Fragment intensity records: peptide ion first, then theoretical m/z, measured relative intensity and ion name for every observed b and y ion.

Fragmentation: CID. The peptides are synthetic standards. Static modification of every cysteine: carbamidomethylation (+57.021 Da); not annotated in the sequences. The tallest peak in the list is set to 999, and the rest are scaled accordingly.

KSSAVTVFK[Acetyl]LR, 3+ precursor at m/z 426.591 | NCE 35
175.1190	90	y1
229.6579	140	y3^2+
237.1396	10	b5^2+
288.2030	420	y2
303.1663	769	b3
337.1976	290	b7^2+
352.7263	320	y5^2+
374.2034	30	b4
403.2502	230	y6^2+
410.7318	350	b8^2+
452.7844	10	y7^2+
458.3085	410	y3
473.2718	170	b5
488.3029	20	y8^2+
495.7846	380	b9^2+
552.3266	190	b10^2+
574.3195	340	b6
575.3350	80	y10^2+
605.3770	999	y4
673.3879	370	b7
704.4454	100	y5
805.4930	20	y6
820.4564	20	b8

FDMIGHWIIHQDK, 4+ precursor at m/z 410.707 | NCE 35
147.1128	10	y1
263.1026	150	b2
264.1323	40	y4^2+
320.6743	10	y5^2+
351.1574	20	b6^2+
359.5261	40	y8^3+
377.2163	10	y6^2+
378.5332	130	y9^3+
390.1983	20	y3
394.1431	30	b3
416.2279	30	y10^3+
444.1971	20	b7^2+
460.2290	999	b11^3+
470.2560	50	y7^2+
498.5713	829	b12^3+
527.2573	40	y4
538.7855	40	y8^2+
567.2961	210	y9^2+
623.8382	190	y10^2+
625.8106	30	b10^2+
640.3413	30	y5

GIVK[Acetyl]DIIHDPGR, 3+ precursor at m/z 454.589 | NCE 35
171.1128	162	b2
270.1812	81	b3
329.1932	202	y3
404.2272	67	y7^2+
440.2867	40	b4
444.2201	13	y4
461.7407	202	y8^2+
517.2875	27	b9^2+
546.7935	999	y9^2+
555.3137	13	b5
581.2791	27	y5
596.3276	837	y10^2+

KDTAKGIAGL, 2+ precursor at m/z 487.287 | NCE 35
189.1234	120	y2
244.1292	110	b2
260.1605	180	y3
301.1689	10	b6^2+
315.2027	30	y7^2+
345.1768	50	b3
357.7109	50	b7^2+
365.7265	20	y8^2+
373.2445	30	y4
393.2294	230	b8^2+
416.2140	110	b4
421.7402	170	b9^2+
423.2400	30	y9^2+
430.2660	130	y5
544.3090	220	b5
558.3610	110	y6
601.3304	30	b6
629.3981	120	y7
714.4145	280	b7
730.4457	500	y8
785.4516	150	b8
842.4730	40	b9
845.4727	999	y9

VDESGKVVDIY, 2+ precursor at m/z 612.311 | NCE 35
182.0812	210	y1
215.1026	90	b2
295.1652	170	y2
344.1452	70	b3
407.7189	10	b8^2+
410.1922	120	y3
431.1772	70	b4
465.2324	260	b9^2+
488.1987	20	b5
505.2637	60	y9^2+
509.2606	60	y4
521.7744	999	b10^2+
562.7772	20	y10^2+
616.2937	20	b6
715.3621	130	b7
736.4240	30	y6
793.4454	90	y7
814.4305	539	b8
880.4775	140	y8
929.4575	709	b9
1009.5201	120	y9
1042.5415	909	b10
1124.5470	20	y10

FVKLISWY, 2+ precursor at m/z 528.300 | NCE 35
182.0812	320	y1
247.1441	250	b2
368.1605	210	y2
375.2391	50	b3
437.7629	290	b7^2+
454.7657	20	y7^2+
455.1925	579	y3
488.3231	100	b4
568.2766	60	y4
601.4072	999	b5
681.3607	100	y5
688.4392	250	b6
809.4556	809	y6
874.5186	819	b7
908.5240	20	y7

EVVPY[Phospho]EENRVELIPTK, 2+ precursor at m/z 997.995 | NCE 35
328.1867	10	b3
345.2133	699	y3
458.2973	150	y4
571.3813	90	y5
599.8431	20	y10^2+
648.2870	40	b10^2+
668.2691	220	b5
700.4240	70	y6
712.8083	50	b11^2+
769.3503	50	b12^2+
785.8793	80	y12^2+
797.3117	10	b6
799.4924	50	y7
825.8924	210	b13^2+
834.4056	999	y13^2+
874.4188	10	b14^2+
883.9399	350	y14^2+
924.9426	40	b15^2+
926.3543	40	b7
933.4741	80	y15^2+
955.5935	60	y8
1040.3972	10	b8
1069.6365	50	y9
1196.4983	30	b9
1198.6790	60	y10
1295.5668	50	b10
1327.7216	30	y11
1424.6094	80	b11
1537.6934	90	b12
1570.7512	50	y12
1650.7775	500	b13
1667.8041	70	y13

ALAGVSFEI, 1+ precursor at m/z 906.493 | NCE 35
313.1870	20	b4
408.2129	20	y3
412.2554	180	b5
495.2449	60	y4
499.2875	130	b6
594.3134	40	y5
646.3559	310	b7
651.3348	120	y6
722.3719	290	y7
775.3985	999	b8

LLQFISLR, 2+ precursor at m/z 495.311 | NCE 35
175.1190	50	y1
227.1754	340	b2
244.6632	60	y4^2+
288.2030	160	y2
355.2340	360	b3
375.2350	529	y3
382.2267	739	y6^2+
438.7687	150	y7^2+
488.3191	310	y4
502.3024	70	b4
615.3865	260	b5
635.3875	899	y5
702.4185	100	b6
763.4461	999	y6
815.5026	30	b7
876.5302	30	y7

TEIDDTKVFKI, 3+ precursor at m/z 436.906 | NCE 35
231.0975	130	b2
344.1816	30	b3
368.2418	410	y6^2+
425.7553	30	y7^2+
483.2687	90	y8^2+
506.3337	30	y4
539.8108	999	y9^2+
574.2355	80	b5
604.3321	100	y10^2+

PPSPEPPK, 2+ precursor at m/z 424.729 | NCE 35
147.1128	30	y1
195.1128	70	b2
244.1656	80	y2
282.1448	60	b3
284.1605	40	y5^2+
327.6765	50	y6^2+
341.2183	979	y3
376.2029	679	y7^2+
379.1976	30	b4
470.2609	20	y4
508.2402	999	b5
567.3137	170	y5
605.2930	150	b6
654.3457	140	y6
702.3457	10	b7
751.3985	340	y7

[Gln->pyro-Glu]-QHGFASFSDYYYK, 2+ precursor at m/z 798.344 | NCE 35
249.0982	220	b2
306.1197	240	b3
310.1761	100	y2
419.6845	170	y6^2+
423.1825	30	b8^2+
453.1881	589	b4
473.2395	170	y3
480.6960	40	b9^2+
493.2187	20	y7^2+
524.2252	430	b5
536.7347	20	y8^2+
562.2276	20	b10^2+
572.2533	30	y9^2+
611.2573	40	b6
636.3028	380	y4
643.7593	30	b11^2+
645.7875	30	y10^2+
674.2982	40	y11^2+
725.2910	70	b12^2+
742.8277	70	y12^2+
751.3297	120	y5
758.3256	90	b7
838.3618	490	y6
845.3577	50	b8
960.3846	380	b9
985.4302	450	y7
1072.4622	999	y8
1123.4480	200	b10
1143.4993	809	y9
1286.5112	280	b11
1290.5677	110	y10
1347.5892	320	y11
1449.5746	230	b12